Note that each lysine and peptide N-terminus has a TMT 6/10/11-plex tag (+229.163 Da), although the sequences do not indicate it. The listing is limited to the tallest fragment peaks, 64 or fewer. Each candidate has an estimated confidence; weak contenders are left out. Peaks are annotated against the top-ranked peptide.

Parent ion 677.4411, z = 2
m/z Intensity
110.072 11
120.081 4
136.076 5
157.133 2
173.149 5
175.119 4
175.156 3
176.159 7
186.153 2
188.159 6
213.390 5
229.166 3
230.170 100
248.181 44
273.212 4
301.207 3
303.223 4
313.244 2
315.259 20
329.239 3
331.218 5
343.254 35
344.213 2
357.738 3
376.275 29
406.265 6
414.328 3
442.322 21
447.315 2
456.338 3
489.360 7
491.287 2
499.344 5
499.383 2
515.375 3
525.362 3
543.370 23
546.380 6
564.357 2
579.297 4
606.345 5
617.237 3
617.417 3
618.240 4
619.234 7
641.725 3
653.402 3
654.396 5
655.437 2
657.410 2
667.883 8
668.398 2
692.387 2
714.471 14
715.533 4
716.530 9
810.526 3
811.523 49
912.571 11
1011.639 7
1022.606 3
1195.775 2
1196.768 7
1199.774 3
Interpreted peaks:
* 230.170 = whole tag
* 315.259 = a1
* 343.254 = b1
* 357.738 = y5(2+)
* 376.275 = y1
* 406.265 = y6(2+)
* 414.328 = a2
* 442.322 = b2
* 489.360 = y2
* 515.375 = a3
* 525.362 = b3-H2O
* 543.370 = b3
* 546.380 = y3
* 617.417 = y4
* 714.471 = y5
* 811.523 = y6
* 912.571 = y7
* 1011.639 = y8
Hits: {"IVTPPAGLK": "99%"}
Chemical formula: C58[13C]8H114N12[15N]2O15 | Precursor mass error: -8.9 ppm | Source protein: Titin (TTN, A0A5F5PKC5) | Position in protein: 22694-22702

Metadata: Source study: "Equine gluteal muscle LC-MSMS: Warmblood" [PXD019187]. The sample under study is from Equus caballus. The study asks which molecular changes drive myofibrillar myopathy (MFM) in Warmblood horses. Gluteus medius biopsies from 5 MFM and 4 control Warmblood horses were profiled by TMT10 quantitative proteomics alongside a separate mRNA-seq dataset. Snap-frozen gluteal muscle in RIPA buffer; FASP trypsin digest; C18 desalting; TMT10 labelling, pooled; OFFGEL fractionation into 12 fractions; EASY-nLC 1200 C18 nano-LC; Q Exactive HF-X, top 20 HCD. Conditions of this sample: strain: Warmblood; material: gluteus medius muscle; mixed groups: myofibrillar myopathy and control horses in one TMT10 set; extract: RIPA buffer protein extract, tryptic peptides. The sample was digested using trypsin.